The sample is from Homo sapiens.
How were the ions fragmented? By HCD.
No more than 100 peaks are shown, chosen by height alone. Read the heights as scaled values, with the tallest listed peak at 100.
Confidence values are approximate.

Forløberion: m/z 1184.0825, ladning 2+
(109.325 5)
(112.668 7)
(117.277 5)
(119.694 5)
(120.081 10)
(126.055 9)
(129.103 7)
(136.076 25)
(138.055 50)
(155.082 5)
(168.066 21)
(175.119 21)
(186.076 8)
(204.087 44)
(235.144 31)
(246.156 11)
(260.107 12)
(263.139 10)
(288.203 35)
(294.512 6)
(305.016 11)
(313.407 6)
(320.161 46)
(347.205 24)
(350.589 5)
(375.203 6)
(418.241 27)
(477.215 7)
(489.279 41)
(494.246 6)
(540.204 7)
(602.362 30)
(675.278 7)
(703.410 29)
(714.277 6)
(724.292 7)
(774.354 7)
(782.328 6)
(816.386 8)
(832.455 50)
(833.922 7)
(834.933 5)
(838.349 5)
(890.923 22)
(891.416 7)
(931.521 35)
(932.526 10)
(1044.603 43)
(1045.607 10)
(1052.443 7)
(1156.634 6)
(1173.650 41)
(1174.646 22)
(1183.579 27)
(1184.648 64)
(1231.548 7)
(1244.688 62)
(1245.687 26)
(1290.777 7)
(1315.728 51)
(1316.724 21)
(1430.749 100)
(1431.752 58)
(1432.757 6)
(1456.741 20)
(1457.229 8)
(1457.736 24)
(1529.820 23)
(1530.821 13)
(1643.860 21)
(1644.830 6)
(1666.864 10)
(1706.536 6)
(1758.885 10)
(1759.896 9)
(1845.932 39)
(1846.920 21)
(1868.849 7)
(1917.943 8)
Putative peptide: YVGMASDNVDAAELVETIAATAR
Estimated confidence: very strong, 99%
Modifications: none
Molecular formula: C100H163N27O37S
Precursor mass error: +3.4 ppm
Explained intensity: 65%
Bond coverage: 20 of 22
Protein match: Pyridoxal-dependent decarboxylase domain-containing protein 1 (PDXDC1, Q6P996)
Location: 575-597
Taxon: Homo sapiens
Neutral mass: 2366.150 Da
Order not fixed by the main ion series: Y1-V2, M4-A5
Interpreted peaks:
- 1430.749: y14
- 1244.688: y12
- 1431.752: y14 iso1
- 1315.728: y13
- 832.455: y8
- 320.161: b3
- 1044.603: y10
- 1173.650: y11
- 489.279: y5
- 1845.932: y18
- 931.521: y9
- 235.144: a2
- 602.362: y6
- 703.410: y7
- 418.241: y4
- 1245.687: y12 iso1
- 136.076: imm(Y)
- 347.205: y3
- 1529.820: y15
- 1174.646: y11 iso1
- 1846.920: y18 iso1
- 1316.724: y13 iso1
- 1643.860: y16
- 175.119: y1
- 1530.821: y15 iso1
- 260.107: internal GMA
- 246.156: y2
- 263.139: b2
- 1758.885: y17
- 932.526: y9 iso1
- 1045.607: y10 iso1
- 1759.896: y17 iso1
- 1052.443: b10
- 724.292: b7
- 1432.757: y14 iso2
- 1156.634: y11-17
- 838.349: b8